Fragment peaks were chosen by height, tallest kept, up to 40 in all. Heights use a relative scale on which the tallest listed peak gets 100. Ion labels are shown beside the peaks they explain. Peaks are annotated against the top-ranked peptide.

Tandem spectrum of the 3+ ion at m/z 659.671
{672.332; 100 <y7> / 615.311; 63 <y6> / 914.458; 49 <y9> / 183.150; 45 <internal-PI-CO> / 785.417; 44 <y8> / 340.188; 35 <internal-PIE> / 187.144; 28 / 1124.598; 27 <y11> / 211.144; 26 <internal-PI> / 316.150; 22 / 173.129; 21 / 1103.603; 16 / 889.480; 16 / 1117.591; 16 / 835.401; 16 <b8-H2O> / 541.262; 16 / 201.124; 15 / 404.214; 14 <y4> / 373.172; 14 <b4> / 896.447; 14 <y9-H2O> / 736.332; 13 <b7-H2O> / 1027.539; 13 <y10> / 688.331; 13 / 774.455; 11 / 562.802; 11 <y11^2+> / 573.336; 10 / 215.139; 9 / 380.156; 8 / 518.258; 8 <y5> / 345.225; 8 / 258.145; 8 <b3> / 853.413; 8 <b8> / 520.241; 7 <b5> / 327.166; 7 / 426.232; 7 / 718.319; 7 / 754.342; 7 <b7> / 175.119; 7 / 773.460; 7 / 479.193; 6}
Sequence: TGVDFFSVPIELGPNGAEK
Probability: 99%
Chemical formula: C90H137N21O29; Calculated mass: 1975.9891 Da; Share of listed intensity explained: 68%; Bonds covered: 12 of 18; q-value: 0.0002; Taxon: Sordaria macrospora; Order taken from the database: T1-V3, F6-S7, G16-K19

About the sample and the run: Sample from Sordaria macrospora. Conditions of this sample: material: mycelium; medium: Sordaria Westergaard's medium with 50 nM biotin and 40 mg/L arginine; time: 4 days growth; treatment: biotin boost 10 µM, 30 min; extract: biotin affinity purification (Strep-Tactin). Digestion: trypsin. MS instrument: Q Exactive HF. Where isotope peaks gave a fragment's charge, it was converted to its singly charged m/z.